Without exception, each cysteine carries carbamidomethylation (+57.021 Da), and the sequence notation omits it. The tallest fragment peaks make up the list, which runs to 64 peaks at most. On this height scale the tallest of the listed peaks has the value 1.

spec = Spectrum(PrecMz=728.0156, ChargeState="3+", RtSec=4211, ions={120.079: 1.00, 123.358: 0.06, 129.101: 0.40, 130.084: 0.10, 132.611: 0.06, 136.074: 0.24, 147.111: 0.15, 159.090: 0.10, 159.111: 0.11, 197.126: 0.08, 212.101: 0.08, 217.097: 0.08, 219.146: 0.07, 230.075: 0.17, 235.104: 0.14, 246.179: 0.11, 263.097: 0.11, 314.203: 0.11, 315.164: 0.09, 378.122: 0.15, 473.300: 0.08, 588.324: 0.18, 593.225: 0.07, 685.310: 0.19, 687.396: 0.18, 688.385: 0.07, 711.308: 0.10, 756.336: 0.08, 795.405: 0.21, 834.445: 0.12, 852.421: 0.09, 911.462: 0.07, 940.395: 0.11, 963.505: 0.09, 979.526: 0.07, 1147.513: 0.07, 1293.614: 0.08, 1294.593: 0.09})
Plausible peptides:
* FDDTNPAKESNEFVDNLVK, high, 99%
PTMs: none | Explained intensity: 65% | Residues whose order the peaks leave open: F1-D2, P6-K8, E9-N11, N16-L17
Explained peaks:
147.111  y1+
246.179  y2+
473.300  y4+
588.324  y5+
687.396  y6+
834.445  y7+
963.505  y8+
1293.614  y11+
795.405  y14++
852.421  y15++
263.097  b2+
378.122  b3+
593.225  b5+
129.101  y1-H2O+
130.084  y1-NH3+
235.104  a2+
212.101  int(NP)
230.075  int(DN)
120.079  imm(F)

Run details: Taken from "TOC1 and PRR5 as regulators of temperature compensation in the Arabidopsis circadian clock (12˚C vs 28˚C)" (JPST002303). Sample origin: Arabidopsis thaliana. Protease for the digest: trypsin. For these measurements the instrument was Orbitrap Exploris 480 and fragmentation was done by HCD.